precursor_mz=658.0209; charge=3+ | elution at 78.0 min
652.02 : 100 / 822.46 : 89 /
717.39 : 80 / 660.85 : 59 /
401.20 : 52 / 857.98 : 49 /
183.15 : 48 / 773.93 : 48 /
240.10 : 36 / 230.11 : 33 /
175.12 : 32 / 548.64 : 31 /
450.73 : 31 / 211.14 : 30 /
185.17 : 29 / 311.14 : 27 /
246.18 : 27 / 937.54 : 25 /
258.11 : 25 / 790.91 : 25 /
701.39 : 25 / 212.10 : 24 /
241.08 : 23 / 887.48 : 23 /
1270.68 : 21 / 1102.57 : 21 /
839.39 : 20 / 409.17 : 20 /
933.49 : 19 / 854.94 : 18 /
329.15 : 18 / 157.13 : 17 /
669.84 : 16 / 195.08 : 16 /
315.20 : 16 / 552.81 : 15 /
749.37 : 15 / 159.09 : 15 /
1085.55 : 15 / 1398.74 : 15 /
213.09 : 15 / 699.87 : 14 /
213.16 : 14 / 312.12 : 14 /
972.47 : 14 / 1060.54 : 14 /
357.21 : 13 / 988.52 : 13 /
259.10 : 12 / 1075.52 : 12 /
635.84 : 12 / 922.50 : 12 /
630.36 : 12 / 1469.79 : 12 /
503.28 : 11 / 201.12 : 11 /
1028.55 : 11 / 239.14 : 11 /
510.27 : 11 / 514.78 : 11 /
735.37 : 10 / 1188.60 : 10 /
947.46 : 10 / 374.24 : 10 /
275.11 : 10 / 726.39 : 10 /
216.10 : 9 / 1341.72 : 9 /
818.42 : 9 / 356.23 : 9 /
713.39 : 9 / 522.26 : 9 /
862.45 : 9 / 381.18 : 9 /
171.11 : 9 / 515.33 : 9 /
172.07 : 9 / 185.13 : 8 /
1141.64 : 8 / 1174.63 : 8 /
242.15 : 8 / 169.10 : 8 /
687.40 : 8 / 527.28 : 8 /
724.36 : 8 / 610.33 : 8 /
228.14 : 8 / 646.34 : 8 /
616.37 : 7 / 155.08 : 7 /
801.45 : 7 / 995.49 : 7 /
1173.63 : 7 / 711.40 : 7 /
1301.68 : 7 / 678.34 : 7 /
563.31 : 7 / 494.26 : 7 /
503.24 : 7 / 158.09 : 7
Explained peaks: 246.18 (y(2) +VK); 374.24 (y(3) +Q); 503.28 (y(4) +E); 616.37 (y(5) +L); 687.40 (y(6) +A); 801.45 (y(7) +N); 552.81 (y(9)^2+ +RF); 610.33 (y(10)^2+ +D); 660.85 (y(11)^2+ +T); 717.39 (y(12)^2+ +I); 773.93 (y(13)^2+ +L); 822.46 (y(14)^2+ +P); 548.64 (y(14)^3+); 857.98 (y(15)^2+ +A); 922.50 (y(16)^2+ +E); 258.11 (b(2) +QE); 329.15 (b(3) +A); 356.23 (y(3)-H2O); 357.21 (y(3)-NH3); 240.10 (b(2)-H2O); 241.08 (b(2)-NH3); 311.14 (b(3)-H2O); 312.12 (b(3)-NH3); 409.17 (b(4)-NH3); 522.26 (b(5)-NH3); 669.84 (b(12)-H2O^2+); 726.39 (b(13)-H2O^2+); 790.91 (b(14)-H2O^2+); 854.94 (b(15)-H2O^2+); 230.11 (a(2)); 652.02 (parent-H2O^3+); 157.13 (internal-AL-CO); 169.10 (internal-AP); 183.15 (internal-PL-CO); 185.13 (internal-AL); 211.14 (internal-PL); 228.14 (internal-QV)
ID: QEAPLITDRFNALEQVK (99%)
Mass error: -0.8 ppm | Intensity explained: 53% | Cleavages seen: 14 of 16 | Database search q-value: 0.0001 | From protein: Cytochrome b559 subunit alpha (psbE, P48268) | Position in protein: 61-77 | Organism: Chlamydomonas reinhardtii | Order taken from the database: R9-F10, V16-K17

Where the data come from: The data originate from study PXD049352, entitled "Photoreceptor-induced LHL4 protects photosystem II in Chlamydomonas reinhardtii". Sample organism: Chlamydomonas reinhardtii. Proteins were digested with trypsin. Measurements were performed with Orbitrap Exploris 480 as the instrument.